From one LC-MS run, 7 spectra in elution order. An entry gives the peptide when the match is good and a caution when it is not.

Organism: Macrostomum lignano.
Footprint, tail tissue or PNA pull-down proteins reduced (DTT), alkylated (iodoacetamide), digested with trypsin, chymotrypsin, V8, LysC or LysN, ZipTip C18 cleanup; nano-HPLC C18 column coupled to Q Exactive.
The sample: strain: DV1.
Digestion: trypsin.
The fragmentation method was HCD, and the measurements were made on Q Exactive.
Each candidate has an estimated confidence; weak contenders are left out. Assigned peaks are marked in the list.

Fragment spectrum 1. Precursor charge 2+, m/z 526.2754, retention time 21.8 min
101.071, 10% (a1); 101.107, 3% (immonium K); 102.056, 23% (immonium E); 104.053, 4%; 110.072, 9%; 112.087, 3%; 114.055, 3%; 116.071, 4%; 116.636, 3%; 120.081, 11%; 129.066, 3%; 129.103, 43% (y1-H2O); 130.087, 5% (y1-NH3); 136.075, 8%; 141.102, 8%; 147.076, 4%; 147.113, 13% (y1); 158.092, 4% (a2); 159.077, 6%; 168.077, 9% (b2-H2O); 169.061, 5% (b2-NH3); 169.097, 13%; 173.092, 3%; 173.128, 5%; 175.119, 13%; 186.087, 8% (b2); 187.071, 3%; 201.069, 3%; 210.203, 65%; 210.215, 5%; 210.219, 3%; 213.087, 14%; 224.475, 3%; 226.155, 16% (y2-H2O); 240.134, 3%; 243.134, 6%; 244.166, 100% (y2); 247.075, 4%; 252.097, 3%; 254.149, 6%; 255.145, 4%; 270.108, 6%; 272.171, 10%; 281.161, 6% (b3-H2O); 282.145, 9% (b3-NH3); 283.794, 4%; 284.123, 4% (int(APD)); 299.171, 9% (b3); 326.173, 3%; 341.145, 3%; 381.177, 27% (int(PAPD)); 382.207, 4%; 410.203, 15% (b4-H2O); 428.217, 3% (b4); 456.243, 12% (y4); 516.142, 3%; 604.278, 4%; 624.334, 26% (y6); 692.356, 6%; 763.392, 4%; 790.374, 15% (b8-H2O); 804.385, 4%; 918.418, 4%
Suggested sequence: QGLEPAPDPK
Probability: 0.95
Monoisotopic mass: 1050.5346 Da
Precursor mass error: +1.6 ppm
Bond coverage: 6 of 9
Observed mass: 1050.536 Da

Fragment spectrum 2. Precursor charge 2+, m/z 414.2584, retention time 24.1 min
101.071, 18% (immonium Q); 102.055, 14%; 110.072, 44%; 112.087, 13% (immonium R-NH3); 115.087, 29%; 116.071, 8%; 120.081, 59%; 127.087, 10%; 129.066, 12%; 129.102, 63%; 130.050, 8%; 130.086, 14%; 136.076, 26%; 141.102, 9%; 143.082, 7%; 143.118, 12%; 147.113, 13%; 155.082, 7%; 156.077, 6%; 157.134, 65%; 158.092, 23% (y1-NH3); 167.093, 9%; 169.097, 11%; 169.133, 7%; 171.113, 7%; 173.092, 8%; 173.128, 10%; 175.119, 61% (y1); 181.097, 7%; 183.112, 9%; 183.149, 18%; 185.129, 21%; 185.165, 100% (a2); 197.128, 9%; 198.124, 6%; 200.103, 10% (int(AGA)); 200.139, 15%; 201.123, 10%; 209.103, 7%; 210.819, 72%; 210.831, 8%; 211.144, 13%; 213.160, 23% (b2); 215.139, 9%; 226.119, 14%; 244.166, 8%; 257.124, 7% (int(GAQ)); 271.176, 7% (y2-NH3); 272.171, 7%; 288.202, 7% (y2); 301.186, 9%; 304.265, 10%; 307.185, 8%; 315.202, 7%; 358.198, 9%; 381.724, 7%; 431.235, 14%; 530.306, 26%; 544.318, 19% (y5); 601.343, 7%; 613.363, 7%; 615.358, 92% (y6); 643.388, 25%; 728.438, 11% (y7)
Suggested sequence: VLAGAQLR
Probability: 0.65
Competing matches: VLNVNLR 0.10
More than one sequence is compatible with the scan.
Observed mass: 826.502 Da

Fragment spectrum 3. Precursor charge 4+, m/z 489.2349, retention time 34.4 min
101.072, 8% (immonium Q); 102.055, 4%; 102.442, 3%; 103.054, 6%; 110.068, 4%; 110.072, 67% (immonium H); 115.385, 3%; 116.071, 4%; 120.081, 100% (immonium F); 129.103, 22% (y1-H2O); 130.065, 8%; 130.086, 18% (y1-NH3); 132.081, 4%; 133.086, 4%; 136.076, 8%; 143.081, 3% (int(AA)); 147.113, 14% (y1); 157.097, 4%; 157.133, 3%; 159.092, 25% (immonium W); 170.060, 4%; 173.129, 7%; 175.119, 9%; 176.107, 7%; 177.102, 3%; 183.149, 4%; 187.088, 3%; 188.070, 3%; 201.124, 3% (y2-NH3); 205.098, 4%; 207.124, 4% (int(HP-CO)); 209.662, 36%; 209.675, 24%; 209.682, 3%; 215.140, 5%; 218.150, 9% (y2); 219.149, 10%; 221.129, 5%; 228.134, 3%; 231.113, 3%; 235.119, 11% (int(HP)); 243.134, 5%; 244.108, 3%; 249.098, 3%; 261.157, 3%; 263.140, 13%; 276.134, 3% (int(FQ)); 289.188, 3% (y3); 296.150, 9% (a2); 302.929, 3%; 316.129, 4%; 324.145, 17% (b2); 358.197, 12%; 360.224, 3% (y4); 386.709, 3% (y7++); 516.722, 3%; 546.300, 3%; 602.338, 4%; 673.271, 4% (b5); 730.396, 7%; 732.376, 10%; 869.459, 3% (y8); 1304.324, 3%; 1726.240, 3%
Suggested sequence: HWFSDFQHPHFQAAAK
Probability: 0.95
Monoisotopic mass: 1952.9070 Da
Precursor mass error: +1.8 ppm
Bond coverage: 8 of 15
Observed mass: 1952.910 Da

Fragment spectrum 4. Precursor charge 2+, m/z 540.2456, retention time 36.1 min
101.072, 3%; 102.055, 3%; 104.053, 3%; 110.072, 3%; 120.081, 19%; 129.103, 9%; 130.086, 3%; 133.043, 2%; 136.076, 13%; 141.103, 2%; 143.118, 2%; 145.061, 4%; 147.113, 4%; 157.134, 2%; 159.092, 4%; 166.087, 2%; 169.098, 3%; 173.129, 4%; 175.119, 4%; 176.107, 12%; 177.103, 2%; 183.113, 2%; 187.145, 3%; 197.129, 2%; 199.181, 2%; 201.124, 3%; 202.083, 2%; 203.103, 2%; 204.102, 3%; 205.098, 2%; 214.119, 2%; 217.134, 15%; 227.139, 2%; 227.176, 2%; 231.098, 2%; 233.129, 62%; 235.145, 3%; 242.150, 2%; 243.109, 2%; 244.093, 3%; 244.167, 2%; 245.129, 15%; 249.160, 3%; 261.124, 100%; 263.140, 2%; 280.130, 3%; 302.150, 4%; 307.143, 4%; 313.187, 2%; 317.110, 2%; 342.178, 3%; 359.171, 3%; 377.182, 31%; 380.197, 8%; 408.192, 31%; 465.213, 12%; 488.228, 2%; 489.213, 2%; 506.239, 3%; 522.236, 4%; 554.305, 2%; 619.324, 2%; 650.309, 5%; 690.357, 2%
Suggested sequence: unassigned
Observed mass: 1078.477 Da

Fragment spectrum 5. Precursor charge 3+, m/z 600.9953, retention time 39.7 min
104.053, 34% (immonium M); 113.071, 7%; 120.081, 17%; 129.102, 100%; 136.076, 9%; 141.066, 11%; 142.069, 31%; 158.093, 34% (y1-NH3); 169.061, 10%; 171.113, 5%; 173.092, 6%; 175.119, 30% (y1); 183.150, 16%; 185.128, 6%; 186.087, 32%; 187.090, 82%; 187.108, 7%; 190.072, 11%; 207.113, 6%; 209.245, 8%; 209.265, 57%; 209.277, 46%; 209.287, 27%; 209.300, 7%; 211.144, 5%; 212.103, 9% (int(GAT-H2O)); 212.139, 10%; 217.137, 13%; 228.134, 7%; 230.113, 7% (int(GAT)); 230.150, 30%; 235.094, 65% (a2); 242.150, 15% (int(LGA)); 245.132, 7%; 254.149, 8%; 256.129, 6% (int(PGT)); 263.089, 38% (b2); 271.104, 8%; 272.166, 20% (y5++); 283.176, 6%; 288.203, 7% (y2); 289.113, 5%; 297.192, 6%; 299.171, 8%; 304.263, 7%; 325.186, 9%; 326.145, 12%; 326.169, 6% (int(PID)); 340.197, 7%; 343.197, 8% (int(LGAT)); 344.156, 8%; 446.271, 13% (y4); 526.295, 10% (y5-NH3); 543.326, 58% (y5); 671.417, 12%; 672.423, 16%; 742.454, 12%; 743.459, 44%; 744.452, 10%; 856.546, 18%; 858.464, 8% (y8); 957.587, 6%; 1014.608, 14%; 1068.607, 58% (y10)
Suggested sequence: MMLGATKPIDSLPGTIR
Probability: 0.90
Monoisotopic mass: 1799.9638 Da
Precursor mass error: +0.2 ppm
Bond coverage: 7 of 16
Observed mass: 1799.964 Da

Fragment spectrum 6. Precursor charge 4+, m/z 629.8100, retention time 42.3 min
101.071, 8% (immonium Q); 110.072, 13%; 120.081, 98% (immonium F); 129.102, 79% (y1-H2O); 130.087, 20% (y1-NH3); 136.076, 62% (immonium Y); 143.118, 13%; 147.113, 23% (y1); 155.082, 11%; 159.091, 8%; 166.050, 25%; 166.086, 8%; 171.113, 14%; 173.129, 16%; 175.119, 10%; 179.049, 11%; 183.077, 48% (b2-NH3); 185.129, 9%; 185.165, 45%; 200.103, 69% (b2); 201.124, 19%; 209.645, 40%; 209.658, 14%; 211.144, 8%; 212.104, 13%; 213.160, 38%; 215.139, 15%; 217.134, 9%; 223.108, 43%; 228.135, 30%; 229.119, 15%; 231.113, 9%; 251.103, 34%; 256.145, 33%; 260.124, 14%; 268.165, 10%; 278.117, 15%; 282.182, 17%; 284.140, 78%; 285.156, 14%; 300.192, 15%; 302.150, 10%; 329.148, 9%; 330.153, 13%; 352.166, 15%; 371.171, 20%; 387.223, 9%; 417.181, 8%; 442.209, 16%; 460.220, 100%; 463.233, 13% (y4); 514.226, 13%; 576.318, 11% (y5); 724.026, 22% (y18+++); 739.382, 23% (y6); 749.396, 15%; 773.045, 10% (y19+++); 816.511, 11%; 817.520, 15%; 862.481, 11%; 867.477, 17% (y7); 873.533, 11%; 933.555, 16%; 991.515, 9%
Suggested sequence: AQFPNASRDEQEYIKYLC[Carbamidomethyl]GVK
Probability: 0.90
Monoisotopic mass: 2515.2166 Da
Precursor mass error: -2.2 ppm
Bond coverage: 7 of 20
Observed mass: 2515.211 Da

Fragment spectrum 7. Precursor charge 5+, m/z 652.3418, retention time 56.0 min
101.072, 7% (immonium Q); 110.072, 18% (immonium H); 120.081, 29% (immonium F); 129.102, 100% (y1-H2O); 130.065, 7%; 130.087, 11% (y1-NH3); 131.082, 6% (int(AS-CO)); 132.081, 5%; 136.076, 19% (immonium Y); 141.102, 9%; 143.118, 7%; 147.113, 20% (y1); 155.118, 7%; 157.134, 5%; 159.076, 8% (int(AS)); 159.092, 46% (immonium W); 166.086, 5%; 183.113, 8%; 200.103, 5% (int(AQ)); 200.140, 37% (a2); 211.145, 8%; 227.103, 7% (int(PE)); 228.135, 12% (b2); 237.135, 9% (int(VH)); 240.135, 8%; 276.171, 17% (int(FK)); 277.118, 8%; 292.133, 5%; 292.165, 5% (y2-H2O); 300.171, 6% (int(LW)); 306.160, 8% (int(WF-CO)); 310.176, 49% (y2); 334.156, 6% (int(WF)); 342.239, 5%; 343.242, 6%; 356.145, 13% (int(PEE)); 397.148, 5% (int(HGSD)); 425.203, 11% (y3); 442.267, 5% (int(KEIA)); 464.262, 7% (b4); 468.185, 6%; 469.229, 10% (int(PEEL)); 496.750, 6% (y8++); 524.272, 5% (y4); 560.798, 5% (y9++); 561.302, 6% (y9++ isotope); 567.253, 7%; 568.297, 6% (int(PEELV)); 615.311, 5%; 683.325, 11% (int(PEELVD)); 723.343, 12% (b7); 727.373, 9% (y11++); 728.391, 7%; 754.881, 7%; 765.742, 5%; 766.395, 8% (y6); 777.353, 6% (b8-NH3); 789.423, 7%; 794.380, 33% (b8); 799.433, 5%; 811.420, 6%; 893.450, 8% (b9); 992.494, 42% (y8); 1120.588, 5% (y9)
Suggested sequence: NIVHGSDAVASAQKEIALWFKPEELVDYK
Probability: 0.90
Monoisotopic mass: 3256.6768 Da
Precursor mass error: -1.3 ppm
Bond coverage: 13 of 28
Observed mass: 3256.673 Da